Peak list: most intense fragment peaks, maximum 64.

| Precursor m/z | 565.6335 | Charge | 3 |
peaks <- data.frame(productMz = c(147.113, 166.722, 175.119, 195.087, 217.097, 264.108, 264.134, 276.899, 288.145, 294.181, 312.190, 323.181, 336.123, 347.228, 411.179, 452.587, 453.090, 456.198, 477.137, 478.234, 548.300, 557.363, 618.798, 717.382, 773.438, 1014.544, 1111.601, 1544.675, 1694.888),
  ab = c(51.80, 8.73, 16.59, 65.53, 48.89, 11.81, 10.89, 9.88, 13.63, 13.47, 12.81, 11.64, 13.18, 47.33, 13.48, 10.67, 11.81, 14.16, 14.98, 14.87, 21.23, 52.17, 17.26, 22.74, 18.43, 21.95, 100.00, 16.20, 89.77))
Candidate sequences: {"FNGHKPPGSSEPITVK": "almost certain"}
PTMs: none
Formula: C76H119N21O23
Theoretical neutral mass: 1693.8788 Da
Mass error: -0.1 ppm
Intensity explained: 67%
Cleavages seen: 8 of 15
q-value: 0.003
Species: Homo sapiens
Precursor neutral mass: 1693.879 Da
Residues whose order the peaks leave open: F1-N2, G3-H4, P7-S9, S10-E11, P12-I13, T14-V15
Interpreted peaks: 147.113 y1, 195.087 internal-GH, 294.181 internal-PIT-H2O, 312.190 internal-PIT, 323.181 internal-GHK, 347.228 y3, 456.198 b4, 557.363 y5, 717.382 y14^2+, 773.438 y7, 1014.544 y10, 1111.601 y11, 1694.888 p

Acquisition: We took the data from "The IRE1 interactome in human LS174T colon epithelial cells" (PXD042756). Sample origin: Homo sapiens. Conditions of this sample: strain: LS174T; material: colon epithelial cell line. Digestion: trypsin. Which instrument? Q Exactive. Fragments with a clear isotope pattern were recalculated as singly charged ions.